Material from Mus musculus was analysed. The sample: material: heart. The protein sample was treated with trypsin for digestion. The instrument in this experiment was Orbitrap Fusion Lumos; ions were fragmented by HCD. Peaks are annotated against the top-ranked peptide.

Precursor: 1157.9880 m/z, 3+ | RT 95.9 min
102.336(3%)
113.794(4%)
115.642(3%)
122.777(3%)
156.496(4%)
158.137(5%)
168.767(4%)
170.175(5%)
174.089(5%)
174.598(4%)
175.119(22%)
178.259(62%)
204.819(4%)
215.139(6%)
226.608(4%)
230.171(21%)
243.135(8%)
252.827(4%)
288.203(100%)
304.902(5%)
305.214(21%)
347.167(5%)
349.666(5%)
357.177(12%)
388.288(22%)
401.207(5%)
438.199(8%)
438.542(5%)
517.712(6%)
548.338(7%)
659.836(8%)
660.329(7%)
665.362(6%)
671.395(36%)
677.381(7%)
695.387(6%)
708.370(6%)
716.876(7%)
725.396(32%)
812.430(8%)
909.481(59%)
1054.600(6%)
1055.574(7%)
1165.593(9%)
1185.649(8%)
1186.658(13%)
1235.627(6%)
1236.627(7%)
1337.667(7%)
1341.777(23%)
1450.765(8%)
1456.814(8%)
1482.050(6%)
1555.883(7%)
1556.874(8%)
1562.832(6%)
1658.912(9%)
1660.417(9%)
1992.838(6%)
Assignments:
y(1)+: 175.119
y(2)+: 288.203
y(6)+: 725.396
y(7)+: 812.430
y(8)+: 909.481
y(9)+: 1341.777
y(9)++: 671.395
y(10)+: 1456.814
y(11)+: 1555.883
b(2)+: 243.135
b(3)+: 357.177
b(8)+: 1235.627
b(11)+: 1562.832
y(6)-NH3+: 708.370
b(9)-H2O++: 659.836
b(9)-NH3++: 660.329
b(10)-NH3++: 716.876
b(12)-NH3+: 1658.912
a(2)+: 215.139
int(PPQD): 438.199
int(DK[TMTpro]): 548.338
int(EDK[TMTpro]): 677.381
intact tag: 305.214
b(8)+ M+1: 1236.627
y(11)+ M+1: 1556.874
Candidates, best first:
* IENMEDK[TMTpro]ATLILQIVDK[TMTpro]PSPPQDIR | 0.99
Modified residues: a TMTpro tag on K7 and a TMTpro tag on K17
Formula: C141[13C]14H261N35[15N]4O47S
Theoretical neutral mass: 3470.9304 Da
Precursor mass error: +3.4 ppm
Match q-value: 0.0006
Source protein: Myosin-binding protein C, cardiac-type (Mybpc3, O70468)
Residues: 1045-1069
Precursor neutral mass: 3470.942 Da
Residues the ladder does not order: I1-E2, M4-A8, T9-I11, L12-I14, P20-D23